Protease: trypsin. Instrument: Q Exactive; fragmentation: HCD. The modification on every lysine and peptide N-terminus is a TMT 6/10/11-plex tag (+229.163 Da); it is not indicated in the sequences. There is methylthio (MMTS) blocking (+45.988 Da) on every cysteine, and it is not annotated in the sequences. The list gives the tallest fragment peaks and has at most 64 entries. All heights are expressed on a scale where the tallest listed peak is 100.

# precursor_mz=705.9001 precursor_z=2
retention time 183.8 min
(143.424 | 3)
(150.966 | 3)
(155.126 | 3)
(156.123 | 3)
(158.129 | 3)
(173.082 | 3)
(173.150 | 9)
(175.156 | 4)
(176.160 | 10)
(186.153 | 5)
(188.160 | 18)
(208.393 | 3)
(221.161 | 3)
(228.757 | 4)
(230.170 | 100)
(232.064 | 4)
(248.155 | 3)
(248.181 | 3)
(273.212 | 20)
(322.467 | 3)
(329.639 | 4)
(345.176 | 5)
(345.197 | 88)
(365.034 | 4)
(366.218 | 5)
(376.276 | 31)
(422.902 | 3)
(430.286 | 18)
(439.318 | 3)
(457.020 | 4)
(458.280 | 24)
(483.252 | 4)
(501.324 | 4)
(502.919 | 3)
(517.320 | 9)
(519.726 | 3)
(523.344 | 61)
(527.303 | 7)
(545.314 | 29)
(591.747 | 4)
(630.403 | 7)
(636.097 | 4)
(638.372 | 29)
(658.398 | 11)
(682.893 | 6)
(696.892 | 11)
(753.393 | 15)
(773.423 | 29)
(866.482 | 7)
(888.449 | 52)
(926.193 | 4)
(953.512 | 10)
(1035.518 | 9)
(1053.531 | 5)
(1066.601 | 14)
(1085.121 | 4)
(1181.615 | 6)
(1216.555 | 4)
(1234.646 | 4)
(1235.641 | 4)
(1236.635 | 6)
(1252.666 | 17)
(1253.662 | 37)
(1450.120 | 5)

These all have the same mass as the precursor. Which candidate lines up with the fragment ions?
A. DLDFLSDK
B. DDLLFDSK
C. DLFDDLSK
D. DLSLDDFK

D, sequence DLSLDDFK.

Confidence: 0.99
Ions assigned:
* 230.170 = tag ion
* 345.197 = b1
* 523.344 = y2
* 888.449 = b6
* 376.276 = y1
* 545.314 = b3
* 773.423 = b5
* 638.372 = y3
* 458.280 = b2
* 430.286 = a2
* 753.393 = y4
* 1066.601 = y7
* 696.892 = precursor-H2O 2+
* 658.398 = b4
* 953.512 = y6
* 1035.518 = b7
* 517.320 = a3
* 527.303 = b3-H2O
* 866.482 = y5
* 630.403 = a4